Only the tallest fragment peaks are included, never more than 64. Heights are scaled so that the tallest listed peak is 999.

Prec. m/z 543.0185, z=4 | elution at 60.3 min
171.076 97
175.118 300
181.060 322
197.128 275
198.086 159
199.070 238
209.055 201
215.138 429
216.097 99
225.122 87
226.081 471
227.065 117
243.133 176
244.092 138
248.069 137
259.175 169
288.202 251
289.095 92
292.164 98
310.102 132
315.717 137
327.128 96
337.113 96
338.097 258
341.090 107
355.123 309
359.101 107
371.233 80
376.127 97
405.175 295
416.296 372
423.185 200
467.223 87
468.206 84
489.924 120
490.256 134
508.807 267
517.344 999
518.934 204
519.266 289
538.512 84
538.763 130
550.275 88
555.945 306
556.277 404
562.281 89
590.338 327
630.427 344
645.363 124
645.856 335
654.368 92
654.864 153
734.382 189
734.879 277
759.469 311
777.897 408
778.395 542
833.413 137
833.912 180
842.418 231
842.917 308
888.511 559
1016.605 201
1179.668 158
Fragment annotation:
175.118: y1 +R
288.202: y2 +L
416.296: y3 +K
517.344: y4 +T
259.175: y4^2+
630.427: y5 +I
315.717: y5^2+
759.469: y6 +E
888.511: y7 +E
1016.605: y8 +K
508.807: y8^2+
1179.668: y9 +Y
590.338: y9^2+
654.368: y10^2+ +Q
734.382: y11^2+ +C(+57.02)
489.924: y11^3+
777.897: y12^2+ +S
518.934: y12^3+
842.418: y13^2+ +E
244.092: b2 +QN(+0.98)
371.233: y6-18^2+
645.363: y10-18^2+
645.856: y10-17^2+
833.413: y13-18^2+
833.912: y13-17^2+
226.081: b2-18
227.065: b2-17
355.123: b3-18
468.206: b4-18
216.097: a2
538.512: prec-18^4+
538.763: prec-17^4+
197.128: IT-18 internal
215.138: IT internal
225.122: EL-18 internal
243.133: EL internal
248.069: SC(+57.02) internal
289.095: C(+57.02)Q internal
292.164: YK internal
376.127: SC(+57.02)Q internal
490.256: y11^3+ M+1
519.266: y12^3+ M+1
734.879: y11^2+ M+1
778.395: y12^2+ M+1
842.917: y13^2+ M+1
Top hit: QN(+0.98)ELESC(+57.02)QYKEEITKLR
Confidence: about even, 55%
Other candidates: Q(+0.98)NELESC(+57.02)QYKEEITKLR (about even, 40%)

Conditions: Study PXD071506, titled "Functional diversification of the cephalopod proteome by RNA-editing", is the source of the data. Organisms in this study: Homo sapiens and Doryteuthis pealeii. Digested with trypsin. Fragmentation was carried out by HCD, with Orbitrap Exploris 480 as the instrument.